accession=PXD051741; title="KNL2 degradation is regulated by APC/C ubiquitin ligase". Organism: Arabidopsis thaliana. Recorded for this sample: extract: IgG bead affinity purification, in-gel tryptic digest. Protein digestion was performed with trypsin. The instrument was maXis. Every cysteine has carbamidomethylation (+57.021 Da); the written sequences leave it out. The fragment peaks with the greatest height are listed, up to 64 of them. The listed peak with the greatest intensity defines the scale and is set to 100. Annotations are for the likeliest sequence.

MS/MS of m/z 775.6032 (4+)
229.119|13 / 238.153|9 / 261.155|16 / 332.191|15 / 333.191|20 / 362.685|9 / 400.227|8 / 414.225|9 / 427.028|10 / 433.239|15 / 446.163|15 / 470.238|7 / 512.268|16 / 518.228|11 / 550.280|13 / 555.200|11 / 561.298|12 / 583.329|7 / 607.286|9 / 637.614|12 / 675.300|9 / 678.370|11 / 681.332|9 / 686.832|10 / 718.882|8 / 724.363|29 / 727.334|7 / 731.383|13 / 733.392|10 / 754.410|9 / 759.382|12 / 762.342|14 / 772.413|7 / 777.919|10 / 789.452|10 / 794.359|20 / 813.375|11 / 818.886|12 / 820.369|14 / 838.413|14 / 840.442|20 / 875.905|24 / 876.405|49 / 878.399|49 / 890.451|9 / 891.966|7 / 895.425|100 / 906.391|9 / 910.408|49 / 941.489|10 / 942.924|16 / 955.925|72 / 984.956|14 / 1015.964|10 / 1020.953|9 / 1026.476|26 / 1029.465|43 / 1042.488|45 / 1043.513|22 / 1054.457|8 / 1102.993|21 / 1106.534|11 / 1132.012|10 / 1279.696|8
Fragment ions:
ion	m/z
y9	895.425
b17++	955.925
y9-NH3	878.399
y24+++	876.405
y10	1042.488
b18++	1029.465
y7	724.363
b16++	875.905
b19++	1102.993
y3	261.155
y5	433.239
y4	332.191
b14++	762.342
y8	838.413
b2	229.119
b15++	818.886
y6	561.298
b17+++	637.614
b10-H2O++	518.228
y7++	362.685
b18-NH3++	1020.953
y12++	675.300
Rank 1: DIEDHDIGSAVSHFLNCFFGNYQTAGGK
Probability correct: 99%
Runners-up: n/a
Chemical formula: C136H195N37O45S; Calculated monoisotopic mass: 3098.3828 Da; Matched intensity: 53%; Backbone bonds with an ion: 14 of 27; Residues whose order the peaks leave open: D1-I2, E3-D4, H5-F14, G26-K28